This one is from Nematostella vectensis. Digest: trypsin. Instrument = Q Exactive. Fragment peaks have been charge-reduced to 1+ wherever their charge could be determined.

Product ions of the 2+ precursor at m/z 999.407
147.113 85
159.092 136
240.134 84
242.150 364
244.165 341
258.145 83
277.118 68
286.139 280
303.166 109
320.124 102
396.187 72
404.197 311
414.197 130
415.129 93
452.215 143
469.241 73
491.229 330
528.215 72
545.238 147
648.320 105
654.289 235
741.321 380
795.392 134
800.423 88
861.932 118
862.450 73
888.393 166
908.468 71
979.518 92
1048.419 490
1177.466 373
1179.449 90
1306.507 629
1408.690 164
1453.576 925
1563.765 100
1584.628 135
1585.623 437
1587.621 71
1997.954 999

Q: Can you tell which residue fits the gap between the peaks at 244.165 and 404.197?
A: The residue matching the gap of 160.032 is cysteine (C) with carbamidomethylation, residue mass 160.031.

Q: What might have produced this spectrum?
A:
- GDLQMFEEC[Carbamidomethyl]FSYSC[Carbamidomethyl]PK (99%)

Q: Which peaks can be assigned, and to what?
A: y1 at 147.113 | LQ internal at 242.150 | y2 at 244.165 | a3 at 258.145 | FE internal at 277.118 | b3 at 286.139 | b4-18 at 396.187 | y3 at 404.197 | b4 at 414.197 | y4 at 491.229 | b5-17 at 528.215 | b5 at 545.238 | y5 at 654.289 | y6 at 741.321 | y7 at 888.393 | y8 at 1048.419 | y9 at 1177.466 | y10 at 1306.507 | y11 at 1453.576 | y12 at 1584.628

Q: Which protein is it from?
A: Eukaryotic translation initiation factor 3 subunit L (v1g169424, A7SDW5), residues 369 to 384.

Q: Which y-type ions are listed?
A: y1, y2, y3, y4, y5, y6, y7, y8, y9, y10, y11 and y12.

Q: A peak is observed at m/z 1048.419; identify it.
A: Ion: y8. m/z: 1048.419. Corresponds to the last 8 residues (CFSYSCPK), charge 1+.

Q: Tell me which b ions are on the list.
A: b3, b4 and b5.